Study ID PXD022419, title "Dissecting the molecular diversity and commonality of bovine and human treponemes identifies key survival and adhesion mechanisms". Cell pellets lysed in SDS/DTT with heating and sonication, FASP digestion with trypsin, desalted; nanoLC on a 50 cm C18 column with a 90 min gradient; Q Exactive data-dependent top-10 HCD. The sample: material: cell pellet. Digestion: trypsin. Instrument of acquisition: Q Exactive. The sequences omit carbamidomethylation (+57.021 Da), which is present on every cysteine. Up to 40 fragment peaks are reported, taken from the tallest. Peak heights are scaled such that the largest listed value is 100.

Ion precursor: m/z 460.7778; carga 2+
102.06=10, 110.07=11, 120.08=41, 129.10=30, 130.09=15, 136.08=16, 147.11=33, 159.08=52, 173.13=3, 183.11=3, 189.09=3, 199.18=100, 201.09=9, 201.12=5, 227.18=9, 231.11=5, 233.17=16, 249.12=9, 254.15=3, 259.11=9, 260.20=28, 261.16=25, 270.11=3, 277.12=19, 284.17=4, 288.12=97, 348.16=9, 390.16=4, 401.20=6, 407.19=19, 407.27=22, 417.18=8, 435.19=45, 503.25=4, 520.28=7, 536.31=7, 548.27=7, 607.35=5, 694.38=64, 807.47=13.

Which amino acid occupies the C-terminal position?
Lysine (K)

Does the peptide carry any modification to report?
No modification to report.

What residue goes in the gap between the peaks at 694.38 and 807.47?
Between the peaks lies a gap of 113.09, matching leucine or isoleucine (L/I), for which the residue mass is 113.08.

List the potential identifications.
IISAEFIK (firm, 99%)

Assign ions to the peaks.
{"y1": 147.11, "y2": 260.20, "y3": 407.27, "y4": 536.31, "y5": 607.35, "y6": 694.38, "y7": 807.47, "b2": 227.18, "y1-H2O": 129.10, "y1-NH3": 130.09, "a2": 199.18, "int. SA": 159.08, "int. IS-CO": 173.13, "int. IS-H2O": 183.11, "int. AE": 201.09, "int. IS": 201.12, "int. FI-CO": 233.17, "int. EF-CO": 249.12, "int. EF-H2O": 259.11, "int. FI": 261.16, "int. SAE-H2O": 270.11, "int. EF": 277.12, "int. SAE": 288.12, "int. AEF": 348.16, "int. ISAE": 401.20, "int. SAEF": 435.19, "immonium E": 102.06, "immonium F": 120.08}

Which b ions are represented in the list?
b2.

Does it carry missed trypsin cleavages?
None.